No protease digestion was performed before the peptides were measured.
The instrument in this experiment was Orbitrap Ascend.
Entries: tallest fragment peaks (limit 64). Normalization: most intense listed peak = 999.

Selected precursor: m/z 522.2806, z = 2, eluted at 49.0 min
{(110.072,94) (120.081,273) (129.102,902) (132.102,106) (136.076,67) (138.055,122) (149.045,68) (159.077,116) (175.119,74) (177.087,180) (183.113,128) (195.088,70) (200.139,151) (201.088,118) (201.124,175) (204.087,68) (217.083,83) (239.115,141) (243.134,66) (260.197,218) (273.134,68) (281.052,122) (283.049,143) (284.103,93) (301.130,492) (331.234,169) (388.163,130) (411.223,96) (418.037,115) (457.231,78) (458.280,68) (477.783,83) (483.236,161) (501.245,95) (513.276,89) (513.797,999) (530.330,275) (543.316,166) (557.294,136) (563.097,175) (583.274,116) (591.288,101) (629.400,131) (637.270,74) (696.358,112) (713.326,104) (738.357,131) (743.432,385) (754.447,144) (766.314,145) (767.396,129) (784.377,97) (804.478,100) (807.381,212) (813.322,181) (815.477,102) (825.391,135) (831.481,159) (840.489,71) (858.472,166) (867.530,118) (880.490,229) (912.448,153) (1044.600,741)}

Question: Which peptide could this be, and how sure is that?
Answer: YHSIPDAKL
Match confidence: confident

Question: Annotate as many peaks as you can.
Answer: 301.130 b2, 743.432 y7, 880.490 y8, 260.197 y2, 331.234 y3, 543.316 y5, 483.236 b4-H2O, 388.163 b3, 132.102 y1, 713.326 b6, 501.245 b4, 110.072 H immonium, 513.276 prec-H2O²⁺, 273.134 a2, 136.076 Y immonium

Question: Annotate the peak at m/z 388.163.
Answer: m/z 388.163 is b3: the first 3 residues (YHS), charge 1+.

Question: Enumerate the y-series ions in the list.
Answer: y1, y2, y3, y5, y7 and y8.

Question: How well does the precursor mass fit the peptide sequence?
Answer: The mass error is +1.8 ppm, as the calculated m/z is 522.2796.

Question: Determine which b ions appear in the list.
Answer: b2, b3, b4 and b6.